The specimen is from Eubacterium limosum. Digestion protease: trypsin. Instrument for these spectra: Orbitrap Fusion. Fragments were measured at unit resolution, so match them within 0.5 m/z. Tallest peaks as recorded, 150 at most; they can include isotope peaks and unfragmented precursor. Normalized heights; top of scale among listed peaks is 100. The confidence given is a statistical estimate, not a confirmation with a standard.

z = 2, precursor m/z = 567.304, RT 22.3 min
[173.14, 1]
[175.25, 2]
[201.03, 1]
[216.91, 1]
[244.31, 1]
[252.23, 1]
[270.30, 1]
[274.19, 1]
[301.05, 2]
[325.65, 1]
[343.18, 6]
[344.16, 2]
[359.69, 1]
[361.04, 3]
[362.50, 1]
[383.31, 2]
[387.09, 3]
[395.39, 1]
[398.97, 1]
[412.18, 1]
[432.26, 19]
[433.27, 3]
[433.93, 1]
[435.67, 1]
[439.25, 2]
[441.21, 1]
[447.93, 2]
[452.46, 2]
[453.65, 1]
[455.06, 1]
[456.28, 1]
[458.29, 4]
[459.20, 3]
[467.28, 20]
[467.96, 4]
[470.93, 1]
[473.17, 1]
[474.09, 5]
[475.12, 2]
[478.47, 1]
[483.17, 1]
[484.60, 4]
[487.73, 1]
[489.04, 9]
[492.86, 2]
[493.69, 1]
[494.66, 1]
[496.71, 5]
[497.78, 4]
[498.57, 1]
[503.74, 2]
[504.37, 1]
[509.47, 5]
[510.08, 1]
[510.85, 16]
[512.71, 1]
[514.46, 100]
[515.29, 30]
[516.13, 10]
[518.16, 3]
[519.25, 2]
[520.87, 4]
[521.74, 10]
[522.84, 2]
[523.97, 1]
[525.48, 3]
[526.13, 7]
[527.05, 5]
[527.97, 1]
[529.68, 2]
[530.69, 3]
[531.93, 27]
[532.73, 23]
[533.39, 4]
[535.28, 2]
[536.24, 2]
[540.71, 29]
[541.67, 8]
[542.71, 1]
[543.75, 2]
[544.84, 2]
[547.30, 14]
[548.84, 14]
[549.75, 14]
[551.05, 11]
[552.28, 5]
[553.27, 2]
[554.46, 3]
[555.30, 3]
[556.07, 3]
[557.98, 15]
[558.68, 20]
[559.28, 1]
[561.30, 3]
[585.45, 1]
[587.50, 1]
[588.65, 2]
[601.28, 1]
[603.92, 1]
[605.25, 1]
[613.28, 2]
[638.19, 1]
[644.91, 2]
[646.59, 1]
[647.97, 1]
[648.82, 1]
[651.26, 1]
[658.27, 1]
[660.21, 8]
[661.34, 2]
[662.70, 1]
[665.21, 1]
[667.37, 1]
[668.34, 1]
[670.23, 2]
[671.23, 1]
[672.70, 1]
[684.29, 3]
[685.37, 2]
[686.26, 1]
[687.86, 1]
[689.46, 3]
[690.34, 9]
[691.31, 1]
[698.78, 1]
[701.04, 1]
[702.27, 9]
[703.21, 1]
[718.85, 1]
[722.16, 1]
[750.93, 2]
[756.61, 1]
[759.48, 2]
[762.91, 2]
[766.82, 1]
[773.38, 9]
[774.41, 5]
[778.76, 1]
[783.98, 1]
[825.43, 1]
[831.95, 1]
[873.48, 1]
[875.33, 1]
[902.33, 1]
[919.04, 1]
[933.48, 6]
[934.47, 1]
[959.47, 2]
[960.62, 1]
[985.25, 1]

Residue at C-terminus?
R (arginine).

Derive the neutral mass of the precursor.
Subtract 1.00728 from the m/z and multiply the result by 2: 1132.593 Da.

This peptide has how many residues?
Residue count: 9.

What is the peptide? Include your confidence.
ISC[+57.0215]LIDKER
Conf.: 0.99

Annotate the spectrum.
343.18 b(3)-H2O, 361.04 b(3), 432.26 y(3), 433.27 y(3) M+1, 467.28 y(7)++, 510.85 y(8)++, 547.30 y(4), 684.29 b(6)-H2O, 702.27 b(6), 703.21 b(6) M+1, 773.38 y(6), 774.41 y(6) M+1, 933.48 y(7), 934.47 y(7) M+1

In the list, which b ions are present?
b3 and b6.

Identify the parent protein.
Aspartokinase (PTZ04_20275, A0ABT5UUG3), residues 380 to 388 (shared; other genes: 1).